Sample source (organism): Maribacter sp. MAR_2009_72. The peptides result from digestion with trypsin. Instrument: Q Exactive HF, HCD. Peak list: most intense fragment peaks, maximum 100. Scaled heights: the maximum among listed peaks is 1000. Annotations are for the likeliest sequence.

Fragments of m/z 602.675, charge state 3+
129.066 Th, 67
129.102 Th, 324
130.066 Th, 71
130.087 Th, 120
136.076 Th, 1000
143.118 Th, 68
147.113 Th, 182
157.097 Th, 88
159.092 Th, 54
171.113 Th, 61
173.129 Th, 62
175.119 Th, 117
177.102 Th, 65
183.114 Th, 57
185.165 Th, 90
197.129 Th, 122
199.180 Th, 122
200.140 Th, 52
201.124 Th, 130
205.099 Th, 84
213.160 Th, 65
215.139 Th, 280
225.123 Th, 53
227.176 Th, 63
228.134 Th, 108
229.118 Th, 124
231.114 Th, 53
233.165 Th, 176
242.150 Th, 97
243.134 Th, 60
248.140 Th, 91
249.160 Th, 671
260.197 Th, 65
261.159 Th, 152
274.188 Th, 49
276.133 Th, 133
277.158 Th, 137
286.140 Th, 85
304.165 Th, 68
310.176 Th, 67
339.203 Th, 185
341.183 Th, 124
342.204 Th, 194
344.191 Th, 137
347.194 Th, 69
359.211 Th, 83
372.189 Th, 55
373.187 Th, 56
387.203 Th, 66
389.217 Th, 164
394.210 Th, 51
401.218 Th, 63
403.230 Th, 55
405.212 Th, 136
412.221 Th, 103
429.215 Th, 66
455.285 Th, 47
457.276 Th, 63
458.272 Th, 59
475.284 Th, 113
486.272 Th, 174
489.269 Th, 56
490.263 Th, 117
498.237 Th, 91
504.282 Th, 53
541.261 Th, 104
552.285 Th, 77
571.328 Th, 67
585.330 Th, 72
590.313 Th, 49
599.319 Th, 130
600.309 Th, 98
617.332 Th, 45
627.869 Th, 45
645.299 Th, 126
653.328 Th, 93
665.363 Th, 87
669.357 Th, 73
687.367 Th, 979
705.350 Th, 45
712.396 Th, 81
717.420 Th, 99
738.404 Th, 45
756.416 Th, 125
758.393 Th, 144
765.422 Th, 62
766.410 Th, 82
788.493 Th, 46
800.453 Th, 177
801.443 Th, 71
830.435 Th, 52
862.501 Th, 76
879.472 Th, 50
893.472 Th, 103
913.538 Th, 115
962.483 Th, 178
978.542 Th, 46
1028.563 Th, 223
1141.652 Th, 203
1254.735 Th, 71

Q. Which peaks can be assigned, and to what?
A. 129.10 [y1-H2O] | 130.07 [y2-NH3^2] | 130.09 [y1-NH3] | 136.08 [immonium Y] | 147.11 [y1] | 199.18 [int. II-CO] | 200.14 [int. KA] | 201.12 [int. ID-CO] | 227.18 [int. II] | 229.12 [int. ID] | 233.17 [int. FI-CO] | 242.15 [int. LQ] | 248.14 [int. QF-CO] | 249.16 [a2] | 261.16 [int. FI] | 276.13 [int. QF] | 277.16 [b2] | 341.18 [int. PDK] | 342.20 [int. IID] | 344.19 [y6^2] | 347.19 [y3] | 387.20 [b3-H2O] | 389.22 [int. LQF] | 405.21 [b3] | 412.22 [int. PDKA] | 455.29 [int. IIDL] | 457.28 [y8^2] | 475.28 [y4] | 489.27 [int. FIID] | 541.26 [int. PDKAE] | 552.29 [b4] | 571.33 [y10^2] | 590.31 [y5] | 627.87 [y11^2] | 665.36 [b5] | 669.36 [y6-H2O] | 687.37 [y6] | 756.42 [y13-H2O^2] | 765.42 [y13^2] | 800.45 [y7] | 893.47 [b7] | 913.54 [y8] | 1028.56 [y9] | 1141.65 [y10] | 1254.74 [y11]

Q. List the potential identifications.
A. YLQFIIDLIPDKAEK
Confidence: confident

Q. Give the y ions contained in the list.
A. y1, y3, y4, y5, y6, y7, y8, y9, y10, y11 and y13.

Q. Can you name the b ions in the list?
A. b2, b3, b4, b5 and b7.